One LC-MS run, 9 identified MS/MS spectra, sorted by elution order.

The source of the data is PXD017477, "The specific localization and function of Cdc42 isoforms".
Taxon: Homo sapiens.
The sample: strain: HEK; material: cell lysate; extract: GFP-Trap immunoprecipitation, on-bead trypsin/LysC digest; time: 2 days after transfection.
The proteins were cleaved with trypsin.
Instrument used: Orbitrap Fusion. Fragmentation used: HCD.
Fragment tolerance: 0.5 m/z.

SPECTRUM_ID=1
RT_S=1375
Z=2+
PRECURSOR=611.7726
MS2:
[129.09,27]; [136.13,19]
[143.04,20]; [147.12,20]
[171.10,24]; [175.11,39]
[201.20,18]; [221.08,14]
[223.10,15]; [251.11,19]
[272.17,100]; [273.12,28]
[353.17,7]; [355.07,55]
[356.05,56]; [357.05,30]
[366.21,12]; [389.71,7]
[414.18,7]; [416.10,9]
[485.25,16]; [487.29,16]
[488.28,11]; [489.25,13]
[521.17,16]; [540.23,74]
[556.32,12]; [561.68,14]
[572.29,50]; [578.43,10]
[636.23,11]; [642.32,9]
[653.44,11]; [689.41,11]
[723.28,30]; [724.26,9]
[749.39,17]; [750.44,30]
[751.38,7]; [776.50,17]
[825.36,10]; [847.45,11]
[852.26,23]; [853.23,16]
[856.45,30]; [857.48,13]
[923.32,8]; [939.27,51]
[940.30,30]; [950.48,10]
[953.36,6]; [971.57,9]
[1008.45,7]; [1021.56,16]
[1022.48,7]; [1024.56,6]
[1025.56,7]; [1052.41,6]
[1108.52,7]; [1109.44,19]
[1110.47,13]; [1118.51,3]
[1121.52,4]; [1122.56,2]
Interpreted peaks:
mz,ion
939.27,y8
175.11,y1
723.28,y6
940.30,y8 13C
171.10,b2
852.26,y7
143.04,a2
1109.44,y10
521.17,y4
853.23,y7 13C
1110.47,y10 13C
636.23,y5
724.26,y6 13C
353.17,b4-H2O
1052.41,y9
Putative IDs:
* LGLSESDENCR [90%]
From protein: Ubiquitin carboxyl-terminal hydrolase 24 (USP24, Q9UPU5)
Protein positions: 163-173

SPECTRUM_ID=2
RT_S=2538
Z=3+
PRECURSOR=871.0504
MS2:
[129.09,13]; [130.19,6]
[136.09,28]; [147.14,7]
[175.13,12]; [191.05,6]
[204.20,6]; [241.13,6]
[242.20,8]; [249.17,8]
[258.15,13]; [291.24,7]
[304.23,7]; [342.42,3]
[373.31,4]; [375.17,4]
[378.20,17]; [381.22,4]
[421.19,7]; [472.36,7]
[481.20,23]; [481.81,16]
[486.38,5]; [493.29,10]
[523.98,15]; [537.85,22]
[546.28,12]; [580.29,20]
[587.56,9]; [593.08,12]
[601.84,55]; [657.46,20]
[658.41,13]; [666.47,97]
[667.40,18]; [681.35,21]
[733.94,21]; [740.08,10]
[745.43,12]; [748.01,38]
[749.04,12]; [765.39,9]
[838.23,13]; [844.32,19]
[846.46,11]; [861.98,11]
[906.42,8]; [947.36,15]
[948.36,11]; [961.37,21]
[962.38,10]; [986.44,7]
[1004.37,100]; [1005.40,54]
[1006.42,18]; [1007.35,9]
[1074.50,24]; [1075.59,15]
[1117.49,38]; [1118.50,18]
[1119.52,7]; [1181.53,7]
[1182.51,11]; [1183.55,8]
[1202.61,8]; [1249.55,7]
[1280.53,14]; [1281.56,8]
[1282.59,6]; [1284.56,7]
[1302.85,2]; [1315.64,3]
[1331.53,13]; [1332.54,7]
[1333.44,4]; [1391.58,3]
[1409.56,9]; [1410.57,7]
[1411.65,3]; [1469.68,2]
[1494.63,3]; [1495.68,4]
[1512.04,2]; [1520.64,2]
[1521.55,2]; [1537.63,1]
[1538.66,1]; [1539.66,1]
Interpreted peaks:
mz,ion
1004.37,y10
666.47,b11++
601.84,b10++
1005.40,y10 13C
748.01,b12++
1117.49,y11 or b19++
136.09,imm Y
1074.50,b9
481.20,b8++
537.85,b9++
681.35,y7
961.37,b8
657.46,b11-H2O++
580.29,y6
844.32,y8
378.20,y4
947.36,y9
1075.59,b9 13C
1280.53,y12
129.09,y1-H2O
1331.53,b11
745.43,b6
846.46,b7
948.36,y9 13C
493.29,y5
962.38,b8 13C
1409.56,y13
1202.61,b10
1281.56,y12 13C
147.14,y1
1249.55,y22++
291.24,y3
986.44,y10-H2O
1410.57,y13 13C
1332.54,b11 13C
204.20,y2
373.31,b6++
1391.58,y13-H2O
1494.63,b12
1520.64,y14-NH3
1521.55,y14-NH3 13C
1537.63,y14
1538.66,y14 13C
Putative IDs:
* INNHEHTDIQEYIGCYTSDSSGK [90%]
From protein: Midasin (MDN1, Q9NU22)
Protein positions: 1108-1130

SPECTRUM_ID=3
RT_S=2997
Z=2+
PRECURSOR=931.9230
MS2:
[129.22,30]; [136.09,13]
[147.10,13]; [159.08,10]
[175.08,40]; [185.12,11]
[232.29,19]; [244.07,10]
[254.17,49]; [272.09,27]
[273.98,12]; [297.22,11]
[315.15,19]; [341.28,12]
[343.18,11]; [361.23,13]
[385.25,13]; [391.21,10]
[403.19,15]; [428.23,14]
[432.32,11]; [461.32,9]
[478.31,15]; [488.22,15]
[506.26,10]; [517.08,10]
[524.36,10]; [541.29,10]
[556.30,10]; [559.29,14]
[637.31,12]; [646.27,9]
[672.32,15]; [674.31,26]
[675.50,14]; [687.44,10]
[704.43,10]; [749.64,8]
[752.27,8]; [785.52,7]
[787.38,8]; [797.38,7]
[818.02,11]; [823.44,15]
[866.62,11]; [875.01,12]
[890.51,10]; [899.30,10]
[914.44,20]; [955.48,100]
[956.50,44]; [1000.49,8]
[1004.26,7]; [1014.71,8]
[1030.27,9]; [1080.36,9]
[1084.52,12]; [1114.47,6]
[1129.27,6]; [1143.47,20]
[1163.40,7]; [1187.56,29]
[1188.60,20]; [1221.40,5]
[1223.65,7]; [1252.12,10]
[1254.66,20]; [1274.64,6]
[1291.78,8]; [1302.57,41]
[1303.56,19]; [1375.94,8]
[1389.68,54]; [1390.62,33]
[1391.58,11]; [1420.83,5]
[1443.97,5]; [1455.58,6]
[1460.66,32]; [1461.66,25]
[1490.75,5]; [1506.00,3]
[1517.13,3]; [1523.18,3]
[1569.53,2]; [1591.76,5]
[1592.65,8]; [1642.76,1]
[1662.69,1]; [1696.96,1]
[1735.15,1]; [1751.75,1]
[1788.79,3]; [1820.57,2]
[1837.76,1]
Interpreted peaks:
mz,ion
955.48,y9
1389.68,y13
254.17,b3-H2O
956.50,y9 13C
1302.57,y12
175.08,y1
1390.62,y13 13C
1460.66,y14
1187.56,y11
272.09,b3
674.31,y6
1461.66,y14 13C
1188.60,y11 13C
1303.56,b13
403.19,b4
478.31,y9++
675.50,y6 13C
385.25,b4-H2O
361.23,y3
1084.52,y10
432.32,y4
343.18,y3-H2O
244.07,a3
159.08,b2
787.38,y7
1591.76,y15
Putative IDs:
* ASIMASDCEPALNQAEGR [90%]
From protein: Neurochondrin (NCDN, Q9UBB6)
Protein positions: 15-32

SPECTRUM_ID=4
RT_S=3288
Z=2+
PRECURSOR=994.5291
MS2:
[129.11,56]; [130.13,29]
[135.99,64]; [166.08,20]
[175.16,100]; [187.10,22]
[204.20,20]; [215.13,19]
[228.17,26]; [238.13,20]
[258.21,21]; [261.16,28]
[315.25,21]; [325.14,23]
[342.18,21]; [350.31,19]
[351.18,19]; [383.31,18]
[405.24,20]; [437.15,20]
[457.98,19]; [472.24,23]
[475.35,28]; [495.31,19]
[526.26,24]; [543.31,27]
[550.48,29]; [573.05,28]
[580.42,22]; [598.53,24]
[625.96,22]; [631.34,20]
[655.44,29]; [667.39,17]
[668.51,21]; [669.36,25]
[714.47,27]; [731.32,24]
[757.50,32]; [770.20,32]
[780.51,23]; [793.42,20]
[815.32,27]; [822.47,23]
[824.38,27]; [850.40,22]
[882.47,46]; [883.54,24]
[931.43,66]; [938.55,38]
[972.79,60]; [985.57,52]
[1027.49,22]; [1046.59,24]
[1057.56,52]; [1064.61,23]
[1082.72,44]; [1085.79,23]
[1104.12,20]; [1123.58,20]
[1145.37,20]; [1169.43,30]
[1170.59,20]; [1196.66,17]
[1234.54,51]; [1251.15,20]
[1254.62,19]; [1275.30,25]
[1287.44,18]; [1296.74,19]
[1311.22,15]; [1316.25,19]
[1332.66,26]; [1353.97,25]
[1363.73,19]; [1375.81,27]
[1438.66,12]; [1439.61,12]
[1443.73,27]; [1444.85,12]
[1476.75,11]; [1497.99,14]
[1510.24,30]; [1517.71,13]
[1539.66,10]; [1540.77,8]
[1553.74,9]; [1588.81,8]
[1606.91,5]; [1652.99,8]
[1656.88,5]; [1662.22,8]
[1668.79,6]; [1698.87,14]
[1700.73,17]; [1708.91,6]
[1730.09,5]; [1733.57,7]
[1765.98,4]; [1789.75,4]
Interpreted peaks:
mz,ion
175.16,y1
931.43,y9
985.57,p-H2O++
1057.56,b9
1234.54,y12
824.38,b7-NH3
543.31,y5
1332.66,b12
1046.59,y10
526.26,y5-NH3
495.31,b4-NH3
1363.73,y13
383.31,b3
1700.73,b16
1476.75,y14
Putative IDs:
* ILREIESTDTACIGPTLR [90%]
From protein: Exocyst complex component 6B (EXOC6B, Q9Y2D4)
Protein positions: 21-38

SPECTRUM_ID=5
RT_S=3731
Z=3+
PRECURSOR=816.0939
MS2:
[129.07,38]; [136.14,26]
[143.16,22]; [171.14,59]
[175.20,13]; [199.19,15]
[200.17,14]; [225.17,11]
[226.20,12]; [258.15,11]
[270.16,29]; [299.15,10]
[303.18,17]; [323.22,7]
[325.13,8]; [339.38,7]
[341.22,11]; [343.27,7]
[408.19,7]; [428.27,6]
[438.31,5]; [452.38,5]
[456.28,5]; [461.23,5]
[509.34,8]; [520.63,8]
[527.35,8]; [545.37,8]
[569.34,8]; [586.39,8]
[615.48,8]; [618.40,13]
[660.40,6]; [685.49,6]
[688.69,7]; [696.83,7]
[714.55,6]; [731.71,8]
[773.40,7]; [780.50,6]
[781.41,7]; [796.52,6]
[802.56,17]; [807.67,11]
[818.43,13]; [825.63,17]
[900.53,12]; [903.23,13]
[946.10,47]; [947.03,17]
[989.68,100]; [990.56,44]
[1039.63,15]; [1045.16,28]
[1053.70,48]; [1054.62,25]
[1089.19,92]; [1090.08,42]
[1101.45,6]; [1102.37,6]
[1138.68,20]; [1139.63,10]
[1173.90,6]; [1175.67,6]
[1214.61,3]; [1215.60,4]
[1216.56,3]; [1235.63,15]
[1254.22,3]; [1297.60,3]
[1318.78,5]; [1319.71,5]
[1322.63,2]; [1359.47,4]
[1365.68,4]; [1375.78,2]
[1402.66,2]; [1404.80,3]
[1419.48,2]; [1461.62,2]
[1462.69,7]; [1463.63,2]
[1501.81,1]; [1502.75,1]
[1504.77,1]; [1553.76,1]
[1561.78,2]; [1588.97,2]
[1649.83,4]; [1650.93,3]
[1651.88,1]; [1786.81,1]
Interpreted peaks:
mz,ion
989.68,y17++
1089.19,y19++
171.14,b2
1053.70,y18++
946.10,y16++
270.16,b3
143.16,a2
1138.68,y20++
303.18,y2
802.56,y13++
175.20,y1
341.22,b4
545.37,y4
615.48,y10++ or a7
773.40,y6
323.22,b4-H2O
452.38,b5-NH3
1402.66,b14
Putative IDs:
* VAVAQSSSLNLFANRDVELEQR [99%]
Mods: none
Calculated mass: 2445.2612 Da
Backbone bonds with an ion: 11 of 21
From protein: Protein DOP1A (DOP1A, Q5JWR5)
Protein positions: 2153-2174

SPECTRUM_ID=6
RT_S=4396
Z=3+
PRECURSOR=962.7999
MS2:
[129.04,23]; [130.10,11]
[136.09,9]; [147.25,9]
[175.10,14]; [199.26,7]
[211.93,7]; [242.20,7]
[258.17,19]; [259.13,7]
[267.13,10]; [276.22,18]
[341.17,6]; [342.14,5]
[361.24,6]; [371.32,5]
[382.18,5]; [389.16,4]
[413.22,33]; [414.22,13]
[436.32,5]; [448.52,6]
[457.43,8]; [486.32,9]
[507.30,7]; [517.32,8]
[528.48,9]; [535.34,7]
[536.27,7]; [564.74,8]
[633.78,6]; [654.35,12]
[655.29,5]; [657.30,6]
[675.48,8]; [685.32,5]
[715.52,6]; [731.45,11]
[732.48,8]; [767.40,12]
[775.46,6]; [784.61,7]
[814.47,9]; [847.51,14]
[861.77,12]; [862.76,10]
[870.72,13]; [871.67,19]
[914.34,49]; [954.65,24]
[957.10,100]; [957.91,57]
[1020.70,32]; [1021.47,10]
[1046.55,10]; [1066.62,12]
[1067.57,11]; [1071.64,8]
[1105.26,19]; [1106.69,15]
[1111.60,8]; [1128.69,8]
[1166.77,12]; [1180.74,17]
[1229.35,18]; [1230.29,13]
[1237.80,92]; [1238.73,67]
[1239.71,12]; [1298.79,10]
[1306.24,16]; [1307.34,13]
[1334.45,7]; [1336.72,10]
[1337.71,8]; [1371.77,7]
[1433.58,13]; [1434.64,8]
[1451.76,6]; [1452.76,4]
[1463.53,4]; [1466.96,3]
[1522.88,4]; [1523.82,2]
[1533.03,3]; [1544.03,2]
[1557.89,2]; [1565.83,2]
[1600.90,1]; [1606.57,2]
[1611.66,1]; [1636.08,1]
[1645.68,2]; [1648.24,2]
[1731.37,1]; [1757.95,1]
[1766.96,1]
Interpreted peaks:
mz,ion
957.10,p-H2O+++
1237.80,b21++
914.34,b23+++
413.22,y3
1020.70,b17++
129.04,y1-H2O
258.17,y2-H2O
276.22,y2
1306.24,b22++
1106.69,b19++
847.51,y7
414.22,y3 13C
147.25,y1
528.48,y4
457.43,b8++
675.48,y5
536.27,b5-H2O
341.17,b3
1451.76,b13-NH3
657.30,y5-H2O
1452.76,b13-NH3 13C
1565.83,b14-NH3
Putative IDs:
* NPEGRFPDLTVELNRWDTAFDHEK [90%]
Mods: none
Calculated mass: 2885.3733 Da
Backbone bonds with an ion: 8 of 23
From protein: DNA mismatch repair protein Msh6 (MSH6, P52701)
Protein positions: 897-920

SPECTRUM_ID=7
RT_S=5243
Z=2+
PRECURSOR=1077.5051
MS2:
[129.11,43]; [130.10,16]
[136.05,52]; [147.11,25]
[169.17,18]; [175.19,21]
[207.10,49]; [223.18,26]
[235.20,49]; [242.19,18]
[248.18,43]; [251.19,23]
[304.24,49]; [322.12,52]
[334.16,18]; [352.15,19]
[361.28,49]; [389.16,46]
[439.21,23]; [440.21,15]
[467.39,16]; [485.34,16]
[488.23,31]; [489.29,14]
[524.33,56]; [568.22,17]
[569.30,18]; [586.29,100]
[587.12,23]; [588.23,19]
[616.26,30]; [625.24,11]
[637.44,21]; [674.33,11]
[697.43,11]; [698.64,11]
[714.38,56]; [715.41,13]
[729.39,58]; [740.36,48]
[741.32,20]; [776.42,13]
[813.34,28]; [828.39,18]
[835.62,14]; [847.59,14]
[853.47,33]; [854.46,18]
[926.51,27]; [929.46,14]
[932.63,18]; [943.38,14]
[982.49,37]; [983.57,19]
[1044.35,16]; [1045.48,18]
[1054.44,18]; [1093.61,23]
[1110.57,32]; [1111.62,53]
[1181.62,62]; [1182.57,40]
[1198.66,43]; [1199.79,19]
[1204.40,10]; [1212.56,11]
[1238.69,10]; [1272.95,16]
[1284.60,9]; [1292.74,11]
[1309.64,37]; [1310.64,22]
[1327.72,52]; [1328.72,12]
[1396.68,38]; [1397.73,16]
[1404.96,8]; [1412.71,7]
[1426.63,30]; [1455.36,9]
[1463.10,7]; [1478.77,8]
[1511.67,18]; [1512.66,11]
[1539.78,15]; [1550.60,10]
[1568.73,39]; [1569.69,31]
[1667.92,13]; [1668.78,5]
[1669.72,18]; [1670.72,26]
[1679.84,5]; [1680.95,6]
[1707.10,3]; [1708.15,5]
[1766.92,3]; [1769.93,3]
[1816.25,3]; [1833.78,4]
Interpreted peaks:
mz,ion
586.29,b5
1181.62,y10
524.33,y4
136.05,imm Y
322.12,b3
207.10,a2
361.28,y3
235.20,b2
740.36,y6
248.18,y2
129.11,y1-H2O
1182.57,y10 13C
1568.73,y14
1396.68,y12
1309.64,y11
982.49,y8
853.47,y7
1110.57,y9
1569.69,y14 13C
147.11,y1
587.12,b5 13C
1310.64,y11 13C
637.44,y5
741.32,y6 13C
983.57,y8 13C
854.46,y7 13C
1511.67,y13
1669.72,y15
568.22,b5-H2O
1044.35,b10
1397.73,y12 13C
835.62,y15++
1512.66,y13 13C
625.24,b6-H2O
Putative IDs:
* SFSYTGDSQAQELCLYLTK [90%]
From protein: Gamma-tubulin complex component 2 (TUBGCP2, Q9BSJ2)
Protein positions: 363-381

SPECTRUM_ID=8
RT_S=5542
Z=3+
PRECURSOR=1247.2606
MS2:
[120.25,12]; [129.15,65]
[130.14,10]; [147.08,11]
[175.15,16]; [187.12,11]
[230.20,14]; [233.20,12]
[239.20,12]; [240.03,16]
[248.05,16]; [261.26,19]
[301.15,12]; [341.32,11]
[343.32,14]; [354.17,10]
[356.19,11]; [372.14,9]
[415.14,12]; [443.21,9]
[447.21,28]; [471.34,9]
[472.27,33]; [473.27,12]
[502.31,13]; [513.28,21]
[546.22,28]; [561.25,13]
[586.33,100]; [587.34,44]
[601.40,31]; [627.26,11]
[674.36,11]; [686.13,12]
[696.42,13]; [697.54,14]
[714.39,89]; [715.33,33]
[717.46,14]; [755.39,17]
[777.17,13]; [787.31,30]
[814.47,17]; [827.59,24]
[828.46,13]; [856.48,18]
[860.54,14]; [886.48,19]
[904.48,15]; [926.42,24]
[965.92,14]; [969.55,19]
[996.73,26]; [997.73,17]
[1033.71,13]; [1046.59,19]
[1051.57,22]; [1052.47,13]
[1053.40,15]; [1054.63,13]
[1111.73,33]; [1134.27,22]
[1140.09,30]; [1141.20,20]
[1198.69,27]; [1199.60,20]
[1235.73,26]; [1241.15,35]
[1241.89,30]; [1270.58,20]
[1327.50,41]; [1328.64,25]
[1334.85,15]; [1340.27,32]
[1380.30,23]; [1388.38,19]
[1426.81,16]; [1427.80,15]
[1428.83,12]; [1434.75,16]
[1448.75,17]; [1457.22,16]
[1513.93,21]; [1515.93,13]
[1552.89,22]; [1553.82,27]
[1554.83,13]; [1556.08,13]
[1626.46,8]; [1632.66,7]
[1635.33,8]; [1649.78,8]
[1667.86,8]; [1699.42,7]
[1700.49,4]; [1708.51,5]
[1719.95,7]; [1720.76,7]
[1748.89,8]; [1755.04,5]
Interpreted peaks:
mz,ion
1241.15,p-H2O+++
1111.73,b21++
472.27,b4
1140.09,b22++
1553.82,b14
1235.73,y10
1051.57,y8
1426.81,b27++
175.15,y1
230.20,b2
343.32,b3
1554.83,b14 13C
1052.47,y8 13C
473.27,b4 13C
627.26,b10++
1667.86,b15
1649.78,b15-H2O
1699.42,y31++
1755.04,b16
Putative IDs:
* TKLEWM(+15.99)NNGYSGVGNSSVSGHGILPSYQELVEDR [90%]
Mods: oxidation on M6
Calculated mass: 3738.7584 Da
Backbone bonds with an ion: 13 of 33
From protein: DNA-binding protein RFX7 (RFX7, Q2KHR2)
Protein positions: 1060-1093

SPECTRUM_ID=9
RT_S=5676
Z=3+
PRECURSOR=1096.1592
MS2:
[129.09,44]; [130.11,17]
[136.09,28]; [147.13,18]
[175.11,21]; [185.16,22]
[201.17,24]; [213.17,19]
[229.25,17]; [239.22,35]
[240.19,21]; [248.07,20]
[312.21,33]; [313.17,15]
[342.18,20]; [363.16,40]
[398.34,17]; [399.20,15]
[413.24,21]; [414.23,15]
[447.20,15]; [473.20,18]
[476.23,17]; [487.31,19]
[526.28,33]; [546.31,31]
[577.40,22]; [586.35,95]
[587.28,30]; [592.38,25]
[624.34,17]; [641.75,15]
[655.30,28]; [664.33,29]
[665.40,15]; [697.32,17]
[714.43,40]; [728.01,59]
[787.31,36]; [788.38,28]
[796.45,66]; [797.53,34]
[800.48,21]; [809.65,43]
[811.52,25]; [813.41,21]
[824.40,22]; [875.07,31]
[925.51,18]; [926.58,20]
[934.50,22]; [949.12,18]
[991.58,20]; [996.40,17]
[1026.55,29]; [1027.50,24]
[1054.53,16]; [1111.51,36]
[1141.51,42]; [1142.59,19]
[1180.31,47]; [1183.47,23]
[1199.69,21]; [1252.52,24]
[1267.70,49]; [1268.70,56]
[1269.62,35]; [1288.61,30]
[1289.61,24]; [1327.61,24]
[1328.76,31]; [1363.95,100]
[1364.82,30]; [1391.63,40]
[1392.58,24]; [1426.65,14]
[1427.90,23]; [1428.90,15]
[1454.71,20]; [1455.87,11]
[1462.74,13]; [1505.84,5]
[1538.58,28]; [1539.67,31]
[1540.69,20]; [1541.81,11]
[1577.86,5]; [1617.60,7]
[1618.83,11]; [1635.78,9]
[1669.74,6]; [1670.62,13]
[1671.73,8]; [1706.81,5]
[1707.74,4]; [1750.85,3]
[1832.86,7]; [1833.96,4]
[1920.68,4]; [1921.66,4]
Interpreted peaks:
mz,ion
728.01,b14++
129.09,y1-H2O
809.65,b15++
1141.51,y10
363.16,y3
1391.63,y12
1539.67,y13 13C
875.07,b16++
1288.61,y11
1026.55,y9
664.33,y6
136.09,imm Y
1538.58,y13
811.52,y7
592.38,b11++
1392.58,y12 13C
1027.50,y9 13C
1289.61,y11 13C
1183.47,b11
824.40,b8
577.40,y5
800.48,b15-H2O++
1454.71,b14
1142.59,y10 13C
487.31,b5
925.51,a9
147.13,y1
697.32,a7
476.23,y4
624.34,b6
1054.53,b10
641.75,b12++
665.40,y6 13C
1462.74,b26++
1455.87,b14 13C
1617.60,b15
1832.86,y15
1669.74,y14
1833.96,y15 13C
Putative IDs:
* KSDGVHTVETEVGDYMFCFDNTFSTISEK [90%]
From protein: Transmembrane emp24 domain-containing protein 5 (TMED5, Q9Y3A6)
Protein positions: 90-118